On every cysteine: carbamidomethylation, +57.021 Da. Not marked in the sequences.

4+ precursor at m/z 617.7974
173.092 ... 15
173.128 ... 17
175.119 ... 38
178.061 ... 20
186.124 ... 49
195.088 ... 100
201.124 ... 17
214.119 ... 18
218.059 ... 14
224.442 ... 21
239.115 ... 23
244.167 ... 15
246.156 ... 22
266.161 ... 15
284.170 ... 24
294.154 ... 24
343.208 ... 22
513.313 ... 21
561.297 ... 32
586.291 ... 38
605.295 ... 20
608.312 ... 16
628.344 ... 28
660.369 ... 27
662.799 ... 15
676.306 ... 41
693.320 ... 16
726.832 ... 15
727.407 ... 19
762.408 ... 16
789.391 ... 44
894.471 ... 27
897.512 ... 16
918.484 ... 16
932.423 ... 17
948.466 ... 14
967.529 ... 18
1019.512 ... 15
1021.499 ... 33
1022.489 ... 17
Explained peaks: 195.088 [b(2)] | 789.391 [y(6)] | 676.306 [y(5)] | 294.154 [b(3)] | 284.170 [y(2)] | 605.295 [b(11)^2+] | 662.799 [b(12)^2+] | 726.832 [b(13)^2+] | 266.161 [a(3)]
Peptide call: GHVETVHSFTNDQNLLDNYHK (good, 90%)
Modified residues: none | Chemical formula: C107H158N32O36 | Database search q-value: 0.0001 | Protein match: Glyceraldehyde-3-phosphate dehydrogenase (OGH68_33080, A0ABY6IJC7) | Position in protein: 310-330 | Measured neutral mass: 2467.160 Da | Residues the ladder does not order: G1-H2, E4-N11, N14-L15, D17-Y19, H20-K21
Probable second peptide in the scan: YSSGLVDQPLR/2 at m/z 617.83, with 175.119 [y(1)] | 513.313 [y(4)] | 628.344 [y(5)] | 727.407 [y(6)] | 897.512 [y(8)]

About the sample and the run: Organism of origin: Streptomyces peucetius subsp. caesius. The proteins underwent trypsin digestion. Spectra were recorded on Q Exactive HF using HCD fragmentation.